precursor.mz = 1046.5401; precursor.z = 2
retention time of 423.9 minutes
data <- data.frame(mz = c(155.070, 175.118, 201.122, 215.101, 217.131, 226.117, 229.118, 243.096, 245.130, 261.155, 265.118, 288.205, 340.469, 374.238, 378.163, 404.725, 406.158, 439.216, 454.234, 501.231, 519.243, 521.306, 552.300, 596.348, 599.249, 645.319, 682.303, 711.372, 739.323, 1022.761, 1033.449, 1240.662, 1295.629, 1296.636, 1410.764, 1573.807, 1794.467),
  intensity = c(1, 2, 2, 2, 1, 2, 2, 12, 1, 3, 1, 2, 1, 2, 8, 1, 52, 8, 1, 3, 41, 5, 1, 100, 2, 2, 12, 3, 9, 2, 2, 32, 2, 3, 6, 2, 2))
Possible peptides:
1. [Acetyl]-AEYLYGLPFSVVDPPNLR (99%)
Modified residues: acetylation on the N-terminus
Theoretical neutral mass: 2091.0677 Da
Error: -1.0 ppm
Share of listed intensity explained: 86%
Cleavages seen: 10 of 17
Protein match: Oligosaccharyltransferase complex subunit (TRIADDRAFT_36421, B3S635)
Observed mass: 2091.066 Da
Fragment assignments:
| m/z | ion |
|---|---|
| 175.118 | y1 +R |
| 288.205 | y2 +L |
| 596.348 | y5 +PPN |
| 711.372 | y6 +D |
| 1240.662 | y11 |
| 1410.764 | y13 +GL |
| 243.096 | b2 +[Acetyl]-AE |
| 406.158 | b3 +Y |
| 519.243 | b4 +L |
| 682.303 | b5 +Y |
| 739.323 | b6 +G |
| 501.231 | b4-H2O |
| 215.101 | a2 |
| 378.163 | a3 |
| 645.319 | internal-PFSVVD |

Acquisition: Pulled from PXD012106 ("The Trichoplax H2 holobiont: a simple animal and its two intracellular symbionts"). This one is from Trichoplax sp. H2. The sample: material: whole animals. Peptides were produced with trypsin as the protease. Fragmentation: HCD; instrument: Q Exactive.